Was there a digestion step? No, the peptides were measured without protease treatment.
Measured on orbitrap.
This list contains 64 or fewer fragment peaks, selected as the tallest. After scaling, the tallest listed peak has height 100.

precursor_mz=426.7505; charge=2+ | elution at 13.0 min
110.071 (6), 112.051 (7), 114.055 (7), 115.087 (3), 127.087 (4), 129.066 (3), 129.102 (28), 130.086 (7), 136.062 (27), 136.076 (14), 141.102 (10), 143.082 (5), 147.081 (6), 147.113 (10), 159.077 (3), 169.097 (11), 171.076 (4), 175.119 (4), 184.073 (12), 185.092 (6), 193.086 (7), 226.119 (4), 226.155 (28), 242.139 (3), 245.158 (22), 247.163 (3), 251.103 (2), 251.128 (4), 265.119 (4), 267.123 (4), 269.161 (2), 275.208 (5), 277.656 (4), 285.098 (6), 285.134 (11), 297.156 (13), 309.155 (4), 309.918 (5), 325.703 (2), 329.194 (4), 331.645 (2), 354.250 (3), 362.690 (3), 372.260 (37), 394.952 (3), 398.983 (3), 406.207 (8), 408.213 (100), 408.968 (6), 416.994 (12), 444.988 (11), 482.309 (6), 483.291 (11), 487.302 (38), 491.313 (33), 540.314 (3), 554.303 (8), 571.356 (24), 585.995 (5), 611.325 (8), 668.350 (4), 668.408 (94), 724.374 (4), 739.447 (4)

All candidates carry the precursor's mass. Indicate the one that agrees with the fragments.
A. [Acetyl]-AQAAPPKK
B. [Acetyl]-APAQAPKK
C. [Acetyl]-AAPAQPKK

C - [Acetyl]-AAPAQPKK. Ion matches (b and y): 5 for A, 6 for B and 8 for C.

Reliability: 0.99
Peaks accounted for: 668.408 y6+, 372.260 y3+, 129.102 y1-H2O+, 571.356 y5+, 297.156 internal PAQ, 483.291 y4-NH3+, 147.113 y1+, 130.086 y1-NH3+, 114.055 b1+, 185.092 b2+, 482.309 y4-H2O+, 275.208 y2+, 739.447 y7+, 354.250 y3-H2O+